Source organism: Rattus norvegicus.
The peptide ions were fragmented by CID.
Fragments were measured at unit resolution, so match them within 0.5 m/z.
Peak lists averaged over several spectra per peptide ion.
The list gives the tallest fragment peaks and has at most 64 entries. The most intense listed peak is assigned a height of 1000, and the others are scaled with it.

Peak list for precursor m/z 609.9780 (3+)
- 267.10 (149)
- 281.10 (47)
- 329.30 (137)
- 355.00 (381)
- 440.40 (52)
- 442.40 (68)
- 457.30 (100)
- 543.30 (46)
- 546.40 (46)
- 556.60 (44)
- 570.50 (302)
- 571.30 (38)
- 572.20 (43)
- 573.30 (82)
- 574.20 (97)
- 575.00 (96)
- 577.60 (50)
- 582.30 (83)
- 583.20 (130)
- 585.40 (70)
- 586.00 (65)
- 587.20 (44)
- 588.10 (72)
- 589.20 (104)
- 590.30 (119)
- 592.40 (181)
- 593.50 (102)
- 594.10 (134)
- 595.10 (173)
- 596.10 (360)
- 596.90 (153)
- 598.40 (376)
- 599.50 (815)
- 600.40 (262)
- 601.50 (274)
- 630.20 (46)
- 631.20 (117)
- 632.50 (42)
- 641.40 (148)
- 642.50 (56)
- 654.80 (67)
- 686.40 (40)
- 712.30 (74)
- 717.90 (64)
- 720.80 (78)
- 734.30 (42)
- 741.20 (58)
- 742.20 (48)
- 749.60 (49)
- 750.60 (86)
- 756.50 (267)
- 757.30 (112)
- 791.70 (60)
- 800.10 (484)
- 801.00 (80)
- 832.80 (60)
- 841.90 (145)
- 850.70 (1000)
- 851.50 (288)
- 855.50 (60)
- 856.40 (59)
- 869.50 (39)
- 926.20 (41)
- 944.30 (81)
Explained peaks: 329.30 -> y3, 457.30 -> y4, 570.50 -> y5, 641.40 -> y6, 599.50 -> y11++, 800.10 -> y15++, 850.70 -> y16++, 631.20 -> b6, 686.40 -> b13++, 750.60 -> b14++, 756.50 -> y7 or y14++, 642.50 -> y6 M+1
Best candidate: KTSANEPSEKDALQPGR - near certain
Molecular formula: C75H126N24O29; Calculated mass: 1826.9123 Da; Bond coverage: 7 of 16; From protein: Fructose-1,6-bisphosphatase 1 (Fbp1, P19112); Residues: 142-158; Organism: Rattus norvegicus